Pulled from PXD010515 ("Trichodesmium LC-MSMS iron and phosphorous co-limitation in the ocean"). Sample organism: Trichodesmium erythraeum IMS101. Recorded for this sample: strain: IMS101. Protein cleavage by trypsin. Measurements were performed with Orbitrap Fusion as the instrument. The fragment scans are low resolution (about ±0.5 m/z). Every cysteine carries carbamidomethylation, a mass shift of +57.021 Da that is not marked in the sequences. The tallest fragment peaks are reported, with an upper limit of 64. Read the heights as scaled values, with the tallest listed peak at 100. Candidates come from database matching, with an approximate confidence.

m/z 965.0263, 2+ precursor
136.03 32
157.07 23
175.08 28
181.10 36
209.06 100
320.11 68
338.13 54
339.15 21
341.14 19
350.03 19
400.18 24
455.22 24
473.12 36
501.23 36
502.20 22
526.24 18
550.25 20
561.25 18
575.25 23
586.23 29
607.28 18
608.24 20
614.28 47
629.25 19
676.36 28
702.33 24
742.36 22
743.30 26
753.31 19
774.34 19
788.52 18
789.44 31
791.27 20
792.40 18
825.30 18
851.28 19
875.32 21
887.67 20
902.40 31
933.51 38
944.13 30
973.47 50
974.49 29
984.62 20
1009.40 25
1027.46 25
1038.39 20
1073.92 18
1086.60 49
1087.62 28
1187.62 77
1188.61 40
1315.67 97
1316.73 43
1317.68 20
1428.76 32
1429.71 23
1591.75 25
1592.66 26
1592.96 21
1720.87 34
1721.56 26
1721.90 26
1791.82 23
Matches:
#1 HAEYIQTLALLTASIER, 0.99
Mods: none | Formula: C86H141N23O27 | Precursor mass error: +0.7 ppm | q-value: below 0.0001 | Protein's organism: Trichodesmium erythraeum | Order not shown by the fragments: A13-E16
Ions assigned: 209.06 b2, 1315.67 y12, 1187.62 y11, 320.11 b3-18, 338.13 b3, 973.47 y9, 1086.60 y10, 614.28 b5, 1316.73 y12 13C, 1188.61 y11 13C, 181.10 a2, 501.23 b4, 1720.87 y15, 1428.76 y13, 136.03 immonium Y, 789.44 y7, 902.40 y8, 974.49 y9 13C, 586.23 a5, 676.36 y6, 175.08 y1, 1087.62 y10 13C, 1592.66 y14 13C, 1027.46 b9, 1009.40 b9-18, 1591.75 y14, 400.18 y3-17, 575.25 y5, 157.07 y1-18, 1791.82 y16, 1429.71 y13 13C, 742.36 b6, 887.67 y16-18^2+, 825.30 b7-18